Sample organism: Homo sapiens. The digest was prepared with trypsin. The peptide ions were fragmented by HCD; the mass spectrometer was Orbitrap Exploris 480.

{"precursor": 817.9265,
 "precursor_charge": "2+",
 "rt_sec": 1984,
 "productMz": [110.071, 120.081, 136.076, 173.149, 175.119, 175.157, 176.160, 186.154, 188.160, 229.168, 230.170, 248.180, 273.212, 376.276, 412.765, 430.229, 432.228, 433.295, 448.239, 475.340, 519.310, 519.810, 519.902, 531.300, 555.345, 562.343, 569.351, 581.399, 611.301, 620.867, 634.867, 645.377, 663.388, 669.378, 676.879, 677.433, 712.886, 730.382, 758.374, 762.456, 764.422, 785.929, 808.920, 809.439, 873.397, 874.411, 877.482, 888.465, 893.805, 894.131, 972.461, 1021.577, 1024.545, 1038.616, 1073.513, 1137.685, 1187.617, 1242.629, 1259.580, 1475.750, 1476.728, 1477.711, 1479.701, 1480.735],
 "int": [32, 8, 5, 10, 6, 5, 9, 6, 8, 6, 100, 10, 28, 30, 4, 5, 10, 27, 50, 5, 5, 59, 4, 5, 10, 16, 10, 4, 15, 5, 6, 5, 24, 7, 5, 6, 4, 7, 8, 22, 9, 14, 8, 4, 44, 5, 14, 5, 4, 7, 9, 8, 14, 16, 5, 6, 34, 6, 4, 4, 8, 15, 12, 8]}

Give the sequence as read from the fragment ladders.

The precursor ion (m/z 817.9265, charge 2+) has a neutral mass of 1633.838 Da.

y fragments, read from the C-terminus, starting with one water and one proton (19.018):
y1 376.276: +357.258 = K(+229.16)
y2 433.295: +57.019 = G
y3 562.343: +129.048 = E
y4 663.388: +101.045 = T
y5 762.456: +99.068 = V
y6 877.482: +115.026 = D
y7 1024.545: +147.063 = F
y8 1187.617: +163.072 = Y
From: last y ion; to: whole peptide (MH+); difference: 447.23 = a gap that fits A + M(+15.99), or M + S, after taking off the terminal +229.16 (order open)

The b ions, taken from the N-terminus, build up from a proton (1.007):
b 448.239: +447.232 = a gap that fits A + M(+15.99), or M + S, after taking off the terminal +229.16 (order open)
b 611.301: +163.062 = Y
b 758.374: +147.073 = F
b 873.397: +115.023 = D
b 972.461: +99.064 = V
b 1073.513: +101.052 = T
b 1259.580: +186.067 = a gap that fits W, or A + D, or E + G (order open)
Last b ion to MH+ minus water: 357.26 = K(+229.16)

That gives [447.232]YFDVTEGK(+229.16); these steps do not settle the rest.

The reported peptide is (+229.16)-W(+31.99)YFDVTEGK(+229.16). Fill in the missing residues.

The gap of 447.232 is (+229.16)-W(+31.99), calculated 447.232.
Whole peptide: calculated 1633.839 Da, measured 1633.838.

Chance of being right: 90%
Ion assignments: [(120.081, "F immonium"), (136.076, "Y immonium"), (230.170, "tag ion"), (376.276, "y1"), (433.295, "y2"), (448.239, "b1"), (562.343, "y3"), (611.301, "b2"), (645.377, "y4-H2O"), (663.388, "y4"), (730.382, "a3"), (758.374, "b3"), (762.456, "y5"), (808.920, "prec-H2O^2+"), (873.397, "b4"), (877.482, "y6"), (972.461, "b5"), (1024.545, "y7"), (1073.513, "b6"), (1187.617, "y8"), (1259.580, "b8")]